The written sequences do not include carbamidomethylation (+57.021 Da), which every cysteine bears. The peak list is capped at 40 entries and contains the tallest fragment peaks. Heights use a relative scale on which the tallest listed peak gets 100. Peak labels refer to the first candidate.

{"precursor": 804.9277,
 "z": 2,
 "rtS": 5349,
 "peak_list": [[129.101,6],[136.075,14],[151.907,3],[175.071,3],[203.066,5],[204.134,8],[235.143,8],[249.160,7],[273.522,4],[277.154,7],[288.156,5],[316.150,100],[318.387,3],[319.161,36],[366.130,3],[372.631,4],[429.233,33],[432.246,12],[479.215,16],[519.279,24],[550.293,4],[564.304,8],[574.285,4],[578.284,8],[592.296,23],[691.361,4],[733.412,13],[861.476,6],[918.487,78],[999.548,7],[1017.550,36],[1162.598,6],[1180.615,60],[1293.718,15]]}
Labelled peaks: 204.134: y2 +GK | 319.161: y3 +N(+0.98) | 432.246: y4 +I | 519.279: y5 +S | 733.412: y7 +TL | 861.476: y8 +Q | 918.487: y9 +G | 1017.550: y10 +V | 1180.615: y11 +Y | 1293.718: y12 +I | 203.066: b2 +SD | 316.150: b3 +I | 429.233: b4 +I | 592.296: b5 +Y | 691.361: b6 +V | 129.101: y1-H2O | 999.548: y10-H2O | 1162.598: y11-H2O | 574.285: b5-H2O | 175.071: a2 | 288.156: a3 | 564.304: a5 | 249.160: internal-IY-CO | 277.154: internal-IY | 136.075: imm Y
Top candidate: SDIIYVGQTLSIN(+0.98)GK
Estimated probability: 99%
Modified residues: deamidation on N13
Molecular formula: C71H117N17O25
Precursor mass error: +0.1 ppm
Backbone bonds with an ion: 11 of 14
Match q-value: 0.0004
From protein: Probable peptidoglycan endopeptidase LytE (lytE, P54421)
Protein positions: 58-72
Species: Bacillus subtilis
Precursor neutral mass: 1607.841 Da
Residues whose order the peaks leave open: S1-D2, T9-L10, G14-K15

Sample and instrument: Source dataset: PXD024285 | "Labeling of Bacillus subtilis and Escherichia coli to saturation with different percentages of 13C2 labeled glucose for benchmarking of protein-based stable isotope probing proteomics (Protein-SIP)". Species in the dataset: Escherichia coli and Bacillus subtilis subsp. subtilis 6051-HGW. Benchmark for protein-based stable isotope probing: Escherichia coli and Bacillus subtilis pure cultures were grown to saturation labeling with glucose in which 0 to 10% was replaced by single-carbon labeled 13C2 glucose (eight levels, triplicate cultures). Proteomes were measured to test algorithms estimating 13C content of peptides. Sample conditions: strain: ATCC 6051; material: cells; medium: Bacillus minimal medium with glucose; treatment: glucose-2-13C labeling; dose: 0% 13C2 glucose (natural abundance). The digesting enzyme was trypsin. MS2 spectra: HCD, acquired on Q Exactive Plus.